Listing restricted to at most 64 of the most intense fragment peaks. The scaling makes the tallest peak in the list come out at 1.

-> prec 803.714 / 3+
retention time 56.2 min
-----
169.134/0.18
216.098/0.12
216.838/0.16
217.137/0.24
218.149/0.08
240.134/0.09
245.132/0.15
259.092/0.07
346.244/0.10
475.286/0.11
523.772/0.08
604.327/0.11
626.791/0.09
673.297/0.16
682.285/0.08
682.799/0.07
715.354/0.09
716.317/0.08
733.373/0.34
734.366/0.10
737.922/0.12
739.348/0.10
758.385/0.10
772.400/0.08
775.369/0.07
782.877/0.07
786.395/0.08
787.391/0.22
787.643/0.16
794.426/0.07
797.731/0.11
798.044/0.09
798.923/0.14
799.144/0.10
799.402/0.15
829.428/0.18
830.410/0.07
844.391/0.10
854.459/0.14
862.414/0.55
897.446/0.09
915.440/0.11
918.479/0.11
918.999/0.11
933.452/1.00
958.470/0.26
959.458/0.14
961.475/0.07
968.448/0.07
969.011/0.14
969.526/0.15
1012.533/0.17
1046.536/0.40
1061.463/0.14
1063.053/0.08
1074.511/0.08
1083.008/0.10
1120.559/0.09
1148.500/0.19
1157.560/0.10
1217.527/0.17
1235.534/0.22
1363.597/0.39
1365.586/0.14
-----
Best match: LMEDRIAECSSQLAEEEEKAK (0.99)
Mods: none | Explained intensity: 59% | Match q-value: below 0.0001 | Species: Mus musculus | Observed mass: 2408.120 Da | Order not shown by the fragments: L1-M2, E3-I6, A20-K21
Peak labels:
y8: 933.452
y7: 862.414
y9: 1046.536
b12: 1363.597
y6: 733.373
b8: 958.470
a2: 217.137
b11: 1235.534
b10: 1148.500
b7: 829.428
b11-H2O: 1217.527
b12-H2O++: 673.297
b2: 245.132
b9: 1061.463
int(SQ): 216.098
y8-H2O: 915.440
y5: 604.327
y4: 475.286
y19++: 1083.008
y3: 346.244
y10-NH3: 1157.560
y7-H2O: 844.391
b6: 758.385
prec-NH3+++: 798.044
y6-H2O: 715.354
y9++: 523.772
y2: 218.149
int(EE): 259.092

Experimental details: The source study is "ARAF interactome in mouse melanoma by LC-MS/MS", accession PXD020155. The sample originates from Mus musculus. Recorded for this sample: strain: NRAS-mutated mouse melanoma cells; material: cultured melanoma cells; medium: HAM F-12 with 10% fetal bovine serum; extract: anti-ARAF immunoprecipitation, on-bead tryptic digest. The protease here was trypsin. Data were collected with HCD fragmentation on Q Exactive HF-X.